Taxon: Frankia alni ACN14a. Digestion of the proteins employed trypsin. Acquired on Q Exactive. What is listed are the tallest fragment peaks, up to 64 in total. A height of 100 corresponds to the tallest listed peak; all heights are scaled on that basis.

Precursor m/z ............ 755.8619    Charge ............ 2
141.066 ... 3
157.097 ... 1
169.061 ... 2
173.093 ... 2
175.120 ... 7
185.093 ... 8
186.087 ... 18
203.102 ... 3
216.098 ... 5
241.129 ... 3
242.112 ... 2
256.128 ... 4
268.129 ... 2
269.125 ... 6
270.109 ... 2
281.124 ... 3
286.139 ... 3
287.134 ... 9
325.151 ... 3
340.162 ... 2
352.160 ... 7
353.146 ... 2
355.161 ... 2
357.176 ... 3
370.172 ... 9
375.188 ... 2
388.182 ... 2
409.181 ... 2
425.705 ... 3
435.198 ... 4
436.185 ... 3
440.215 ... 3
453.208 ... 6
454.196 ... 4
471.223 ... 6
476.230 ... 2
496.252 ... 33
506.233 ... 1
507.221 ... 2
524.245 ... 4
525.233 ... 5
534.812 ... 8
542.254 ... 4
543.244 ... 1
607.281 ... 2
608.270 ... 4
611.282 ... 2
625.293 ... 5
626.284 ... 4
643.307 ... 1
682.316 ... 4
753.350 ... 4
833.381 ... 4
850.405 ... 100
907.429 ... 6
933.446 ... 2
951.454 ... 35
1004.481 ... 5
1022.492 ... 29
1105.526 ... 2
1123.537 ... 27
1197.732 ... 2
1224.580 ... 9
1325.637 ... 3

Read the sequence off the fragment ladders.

A neutral mass of 1509.709 Da follows from the precursor at m/z 755.8619 with charge 2+.

Start at 19.018 (water plus a proton) and follow the y series from the C-terminus:
y1 175.120: +156.102 = R
y? 496.252: +321.132 = a gap (residues unknown)
y? 611.282: +115.030 = D
y? 682.316: +71.034 = A
y? 753.350: +71.034 = A
y? 850.405: +97.055 = P
y? 951.454: +101.049 = T
y? 1022.492: +71.038 = A
y? 1123.537: +101.045 = T
y? 1224.580: +101.043 = T
y? 1325.637: +101.057 = T
Beyond the last y ion, up to the whole peptide (MH+): 185.08 = tentatively A + N, or G + Q, order unknown

b-ion ladder, read starting at the N-terminus, from a single proton (1.007):
b2 186.087: +185.080 = tentatively A + N, or G + Q, order unknown
b3 287.134: +101.047 = T
b4 388.182: +101.048 = T

Reading, N- to C-terminus: <gap 185.080>TTTATPAAD<gap 321.132>R (unresolved stretches are given as masses).

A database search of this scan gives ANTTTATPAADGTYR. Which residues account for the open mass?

The gap of 185.080 is AN, calculated 185.080.
The gap of 321.132 is GTY, calculated 321.132.
Its calculated mass is 1509.706 Da, and the precursor gives 1509.709.

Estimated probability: 0.99
Ions assigned: 169.061 -> b2-NH3, 173.093 -> int. TA, 175.120 -> y1, 185.093 -> int. TT-H2O, 186.087 -> b2, 203.102 -> int. TT, 216.098 -> int. NT, 269.125 -> b3-H2O, 270.109 -> b3-NH3, 287.134 -> b3, 355.161 -> int. PAAD, 370.172 -> b4-H2O, 375.188 -> int. TTTA, 388.182 -> b4, 425.705 -> y8++, 471.223 -> b5-H2O, 476.230 -> y9++, 496.252 -> y4, 542.254 -> b6-H2O, 543.244 -> b6-NH3, 611.282 -> y5, 643.307 -> b7-H2O, 682.316 -> y6, 753.350 -> y7, 833.381 -> y8-NH3, 850.405 -> y8, 933.446 -> y9-H2O, 951.454 -> y9, 1004.481 -> y10-H2O, 1022.492 -> y10, 1105.526 -> y11-H2O, 1123.537 -> y11, 1224.580 -> y12, 1325.637 -> y13